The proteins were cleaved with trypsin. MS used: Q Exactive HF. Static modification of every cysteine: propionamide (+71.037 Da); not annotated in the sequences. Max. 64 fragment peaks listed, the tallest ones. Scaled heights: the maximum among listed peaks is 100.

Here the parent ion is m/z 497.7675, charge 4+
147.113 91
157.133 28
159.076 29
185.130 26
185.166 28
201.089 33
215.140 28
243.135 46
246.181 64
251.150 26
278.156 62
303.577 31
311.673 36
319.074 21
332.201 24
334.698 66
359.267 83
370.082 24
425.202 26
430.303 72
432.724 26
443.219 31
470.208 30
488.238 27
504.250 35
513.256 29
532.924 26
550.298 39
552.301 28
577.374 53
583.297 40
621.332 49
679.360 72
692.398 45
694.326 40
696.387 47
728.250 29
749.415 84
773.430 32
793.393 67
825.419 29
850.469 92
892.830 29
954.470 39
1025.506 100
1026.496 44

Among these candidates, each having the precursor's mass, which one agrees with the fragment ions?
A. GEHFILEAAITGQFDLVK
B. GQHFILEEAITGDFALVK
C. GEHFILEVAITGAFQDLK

Choose B, GQHFILEEAITGDFALVK. b and y ions matched: 4 for A, 15 for B and 1 for C.

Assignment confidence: 0.99
Peak assignments: 147.113 is y1, 157.133 is int(AI-CO), 159.076 is int(TG), 185.130 is int(AI), 201.089 is int(EA), 215.140 is int(IT), 243.135 is int(LE), 246.181 is y2, 359.267 is y3, 430.303 is y4, 470.208 is b4, 504.250 is b9-H2O^2, 513.256 is b9^2, 577.374 is y5, 583.297 is b5, 679.360 is b6-NH3, 692.398 is y6, 696.387 is b6, 749.415 is y7, 825.419 is b7, 850.469 is y8, 954.470 is b8, 1025.506 is b9